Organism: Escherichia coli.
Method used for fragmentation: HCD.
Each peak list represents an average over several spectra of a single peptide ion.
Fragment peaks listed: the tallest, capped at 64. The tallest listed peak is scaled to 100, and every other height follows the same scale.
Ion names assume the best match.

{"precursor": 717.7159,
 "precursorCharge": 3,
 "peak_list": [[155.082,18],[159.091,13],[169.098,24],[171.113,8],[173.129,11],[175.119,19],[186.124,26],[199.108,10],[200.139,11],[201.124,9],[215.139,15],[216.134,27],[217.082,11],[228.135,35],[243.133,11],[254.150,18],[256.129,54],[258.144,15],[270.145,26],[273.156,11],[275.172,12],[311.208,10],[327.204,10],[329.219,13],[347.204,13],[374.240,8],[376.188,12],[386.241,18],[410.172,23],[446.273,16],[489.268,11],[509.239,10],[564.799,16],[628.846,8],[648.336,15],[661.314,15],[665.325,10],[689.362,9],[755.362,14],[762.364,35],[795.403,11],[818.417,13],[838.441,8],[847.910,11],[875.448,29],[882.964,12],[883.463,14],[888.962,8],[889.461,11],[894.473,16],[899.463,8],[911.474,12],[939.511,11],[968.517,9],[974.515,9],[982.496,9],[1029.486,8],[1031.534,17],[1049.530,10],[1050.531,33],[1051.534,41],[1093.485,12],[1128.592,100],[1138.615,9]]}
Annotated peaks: y2 = 275.17, y3 = 374.24, y4 = 489.27, y6 = 661.31, y7 = 762.36, y8 = 875.45, y9 = 974.52, y10 = 1031.53, y11 = 1128.59, y11 2+ = 564.80, y17 2+ = 968.52, b2 = 216.13, b3 = 329.22, b16 2+ = 889.46, y2-NH3 = 258.14, b2-NH3 = 199.11, b3-H2O = 311.21, internal PGV = 254.15, internal IFD = 376.19, internal FDF = 410.17, internal FDFV = 509.24
Best candidate: SKIFDFVK[Carboxymethyl]PGVITGDDVQK
Certainty: 0.99
Mods: carboxymethylation on K8
Bond coverage: 11 of 18
Order taken from the database: S1-K2, F4-K8, G14-D15, Q18-K19